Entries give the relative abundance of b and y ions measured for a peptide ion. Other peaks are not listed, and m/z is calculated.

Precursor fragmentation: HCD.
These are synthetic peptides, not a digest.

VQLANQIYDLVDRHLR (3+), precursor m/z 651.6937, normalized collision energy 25
m=927.503 i=6 = y15^2+
m=908.542 i=1 = y7
m=863.473 i=100 = y14^2+
m=806.931 i=37 = y13^2+
m=771.413 i=12 = y12^2+
m=714.391 i=3 = y11^2+
m=654.357 i=1 = b6
m=650.362 i=5 = y10^2+
m=593.820 i=4 = y9^2+
m=581.363 i=1 = y4
m=454.775 i=1 = y7^2+
m=412.255 i=1 = b4
m=341.218 i=6 = b3
m=291.185 i=1 = y4^2+
m=228.134 i=25 = b2

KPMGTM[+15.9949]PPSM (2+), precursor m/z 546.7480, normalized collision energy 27
m=943.438 i=17 = b9
m=759.353 i=22 = b7
m=662.300 i=95 = b6
m=578.231 i=4 = y5
m=472.222 i=22 = b9^2+
m=431.196 i=100 = y4
m=428.706 i=8 = b8^2+
m=380.180 i=20 = b7^2+
m=357.195 i=7 = b3
m=334.143 i=24 = y3
m=331.654 i=13 = b6^2+
m=237.090 i=80 = y2
m=226.155 i=10 = b2
m=150.058 i=30 = y1

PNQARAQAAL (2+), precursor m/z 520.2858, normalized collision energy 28
m=942.512 i=49 = y9
m=908.470 i=25 = b9
m=837.433 i=29 = b8
m=828.469 i=49 = y8
m=766.395 i=24 = b7
m=700.410 i=27 = y7
m=638.337 i=7 = b6
m=629.373 i=10 = y6
m=567.300 i=8 = b5
m=471.759 i=2 = y9^2+
m=454.738 i=96 = b9^2+
m=419.220 i=100 = b8^2+
m=411.199 i=14 = b4
m=383.701 i=42 = b7^2+
m=340.162 i=17 = b3
m=319.672 i=2 = b6^2+
m=274.176 i=6 = y3
m=212.103 i=36 = b2
m=203.139 i=24 = y2
m=132.102 i=19 = y1